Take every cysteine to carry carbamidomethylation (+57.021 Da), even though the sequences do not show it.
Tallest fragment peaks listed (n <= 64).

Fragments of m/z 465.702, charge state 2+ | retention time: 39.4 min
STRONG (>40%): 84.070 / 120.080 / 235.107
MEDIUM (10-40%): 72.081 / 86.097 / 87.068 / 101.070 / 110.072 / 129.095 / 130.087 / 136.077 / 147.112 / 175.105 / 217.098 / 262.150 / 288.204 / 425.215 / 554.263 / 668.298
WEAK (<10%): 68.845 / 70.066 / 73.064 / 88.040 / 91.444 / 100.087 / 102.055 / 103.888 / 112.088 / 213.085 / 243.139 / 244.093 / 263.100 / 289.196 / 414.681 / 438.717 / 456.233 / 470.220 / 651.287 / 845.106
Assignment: DFNEYSR (confidence 95%)
PTMs: none | Elemental formula: C40H55N11O15 | Calculated monoisotopic mass: 929.3879 Da | Matched intensity: 40% | Precursor neutral mass: 929.389 Da | Order not shown by the fragments: D1-F2, S6-R7
Marked peaks:
a1 88.04
immonium E 102.06
immonium R-NH3 112.09
immonium F 120.08
immonium Y 136.08
a2 235.11
y2 262.15
b2 263.10
y3 425.22
y4 554.26
y5 668.30

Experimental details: Organisms in this study: Streptococcus pneumoniae TIGR4 and Streptococcus pneumoniae D39. Sample details: strain: D39; genotype: wild type; material: cell lysate; extract: size-exclusion fractions 4-5, >10 kDa, SDS-PAGE band. The sample was digested using trypsin. Instrument used: Q Exactive HF.